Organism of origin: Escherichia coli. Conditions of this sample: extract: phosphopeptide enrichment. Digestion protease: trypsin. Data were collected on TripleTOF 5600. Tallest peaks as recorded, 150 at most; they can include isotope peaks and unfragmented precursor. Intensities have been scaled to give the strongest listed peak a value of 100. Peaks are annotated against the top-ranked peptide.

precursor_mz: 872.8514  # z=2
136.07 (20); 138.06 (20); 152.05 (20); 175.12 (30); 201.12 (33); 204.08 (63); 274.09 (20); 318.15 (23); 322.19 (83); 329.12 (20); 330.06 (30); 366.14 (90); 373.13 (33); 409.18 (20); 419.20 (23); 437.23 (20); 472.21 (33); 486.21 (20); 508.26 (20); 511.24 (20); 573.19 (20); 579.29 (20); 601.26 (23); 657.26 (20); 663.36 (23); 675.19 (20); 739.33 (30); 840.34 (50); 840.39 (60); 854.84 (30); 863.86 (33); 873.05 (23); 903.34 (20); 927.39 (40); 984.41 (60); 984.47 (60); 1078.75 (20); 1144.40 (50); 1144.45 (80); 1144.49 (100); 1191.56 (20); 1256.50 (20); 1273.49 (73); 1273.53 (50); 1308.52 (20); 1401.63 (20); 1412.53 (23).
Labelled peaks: 175.12 is y1 +R, 322.19 is y2 +F, 508.26 is y4 +AD, 579.29 is y5 +A, 739.33 is y6 +C[+57.0215], 840.39 is y7 +T, 927.39 is y8 +S, 984.41 is y9 +G, 1144.45 is y10 +C[+57.0215], 1273.49 is y11 +E, 472.21 is b4, 601.26 is b5 +E, 419.20 is y3-H2O, 1256.50 is y11-NH3, 201.12 is a2, 863.86 is parent-H2O++
Candidate peptides:
  DLDQEC[+57.0215]GSTC[+57.0215]AADFR | 0.99
Matched intensity: 40%
Backbone bonds with an ion: 10 of 14
Protein match: Selenocysteine-specific elongation factor (selB, P14081)
Position in protein: 559-573
Residues the ladder does not order: D1-Q4, A12-D13